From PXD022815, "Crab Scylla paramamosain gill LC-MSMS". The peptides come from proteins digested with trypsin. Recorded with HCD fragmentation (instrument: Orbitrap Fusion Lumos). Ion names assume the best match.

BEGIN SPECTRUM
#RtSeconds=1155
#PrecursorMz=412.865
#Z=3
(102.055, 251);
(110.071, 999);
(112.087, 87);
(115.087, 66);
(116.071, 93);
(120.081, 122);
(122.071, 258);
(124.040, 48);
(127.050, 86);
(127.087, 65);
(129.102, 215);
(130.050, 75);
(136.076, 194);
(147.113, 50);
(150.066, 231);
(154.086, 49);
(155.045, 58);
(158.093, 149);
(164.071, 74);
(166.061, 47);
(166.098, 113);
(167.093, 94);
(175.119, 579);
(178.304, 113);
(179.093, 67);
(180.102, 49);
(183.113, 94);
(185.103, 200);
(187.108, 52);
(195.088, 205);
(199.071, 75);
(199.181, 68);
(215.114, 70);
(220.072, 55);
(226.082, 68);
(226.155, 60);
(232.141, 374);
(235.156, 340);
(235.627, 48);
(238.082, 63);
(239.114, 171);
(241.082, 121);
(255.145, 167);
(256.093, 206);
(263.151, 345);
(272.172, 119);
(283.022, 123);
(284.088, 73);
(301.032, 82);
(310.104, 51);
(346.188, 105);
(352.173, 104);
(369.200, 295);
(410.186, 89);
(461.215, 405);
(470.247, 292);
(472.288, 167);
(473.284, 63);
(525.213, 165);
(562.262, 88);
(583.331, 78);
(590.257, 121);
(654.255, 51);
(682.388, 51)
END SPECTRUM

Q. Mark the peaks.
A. 175.119 (y1), 232.141 (y2), 369.200 (y3), 185.103 (y3^2), 470.247 (y4), 235.627 (y4^2), 583.331 (y5), 166.061 (b1), 410.186 (b3), 525.213 (b4), 654.255 (b5), 158.093 (y1-NH3), 215.114 (y2-NH3), 352.173 (y3-NH3), 102.055 (immonium E), 110.071 (immonium H), 112.087 (immonium R-NH3)

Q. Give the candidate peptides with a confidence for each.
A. [+27.9949]-HLMDELTHGR
Confidence: fairly high, 90%

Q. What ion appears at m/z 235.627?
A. You are looking at y4^2 at m/z 235.627, which corresponds to the last 4 residues (THGR), charge 2+.